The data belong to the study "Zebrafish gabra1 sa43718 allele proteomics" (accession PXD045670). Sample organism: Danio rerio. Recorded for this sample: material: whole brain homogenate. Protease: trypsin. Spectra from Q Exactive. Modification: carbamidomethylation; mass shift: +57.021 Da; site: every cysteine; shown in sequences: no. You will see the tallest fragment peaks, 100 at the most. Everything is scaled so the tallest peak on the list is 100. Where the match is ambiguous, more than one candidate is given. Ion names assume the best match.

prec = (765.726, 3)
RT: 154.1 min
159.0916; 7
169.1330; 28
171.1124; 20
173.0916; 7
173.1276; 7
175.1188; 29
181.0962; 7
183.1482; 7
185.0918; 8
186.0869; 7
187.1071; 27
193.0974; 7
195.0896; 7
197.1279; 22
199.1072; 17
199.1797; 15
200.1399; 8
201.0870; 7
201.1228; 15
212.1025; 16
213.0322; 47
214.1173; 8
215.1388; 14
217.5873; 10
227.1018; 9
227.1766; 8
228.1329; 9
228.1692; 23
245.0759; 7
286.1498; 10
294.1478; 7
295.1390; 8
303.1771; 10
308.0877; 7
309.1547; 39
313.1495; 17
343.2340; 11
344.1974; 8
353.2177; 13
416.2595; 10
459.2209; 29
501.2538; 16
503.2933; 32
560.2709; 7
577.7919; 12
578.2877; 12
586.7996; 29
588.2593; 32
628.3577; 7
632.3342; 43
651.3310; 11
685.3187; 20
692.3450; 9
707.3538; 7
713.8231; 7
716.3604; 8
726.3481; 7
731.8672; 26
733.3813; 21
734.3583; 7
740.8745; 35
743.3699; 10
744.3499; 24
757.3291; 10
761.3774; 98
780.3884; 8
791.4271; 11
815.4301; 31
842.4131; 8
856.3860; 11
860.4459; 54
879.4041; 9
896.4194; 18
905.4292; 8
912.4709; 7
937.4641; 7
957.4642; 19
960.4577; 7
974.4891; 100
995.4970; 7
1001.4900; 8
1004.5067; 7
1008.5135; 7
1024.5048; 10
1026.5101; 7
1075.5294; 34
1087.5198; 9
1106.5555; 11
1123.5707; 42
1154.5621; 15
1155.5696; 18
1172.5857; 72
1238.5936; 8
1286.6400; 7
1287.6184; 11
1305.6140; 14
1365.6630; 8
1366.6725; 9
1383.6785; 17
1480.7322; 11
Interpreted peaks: 974.49 y(8), 761.38 y(6), 1172.59 y(10), 860.45 y(7), 632.33 y(5), 1123.57 b(10), 309.15 internal-PPN, 740.87 y(13)^2, 1075.53 y(9), 503.29 y(4), 815.43 b(7), 459.22 internal-PVFD, 586.80 y(10)^2, 175.12 y(1), 169.13 internal-PV-CO, 731.87 y(13)-H2O^2, 744.35 y(6)-NH3, 228.17 b(2), 197.13 internal-PV, 685.32 internal-PVFDEP, 171.11 internal-PT-CO, 957.46 y(8)-NH3, 1155.57 y(10)-NH3, 199.11 internal-PT, 1383.68 y(12), 313.15 internal-NPT, 212.10 internal-PN, 201.12 internal-SL, 1154.56 y(10)-H2O, 578.29 y(10)-NH3^2, 577.79 y(10)-H2O^2, 1106.56 b(10)-NH3, 1480.73 y(13), 303.18 y(2), 416.26 y(3), 743.37 y(6)-H2O, 286.15 y(2)-NH3, 1366.67 y(12)-NH3, 692.35 y(12)^2, 227.10 internal-EP, 344.20 internal-PVF, 295.14 internal-NPT-H2O, 1365.66 y(12)-H2O, 214.12 internal-NV, 1286.64 y(11), 245.08 internal-DE, 912.47 b(8), 173.13 internal-SL-CO, 181.10 internal-PT-H2O
Leading candidate: VKPVFDEPPNPTNVEESLQR (high)
Modified residues: none | Calculated monoisotopic mass: 2294.1543 Da | Share of listed intensity explained: 68% | From protein: Tropomodulin-2 isoform X1 (tmod2, A0AB32T8L0) | Neutral mass: 2294.156 Da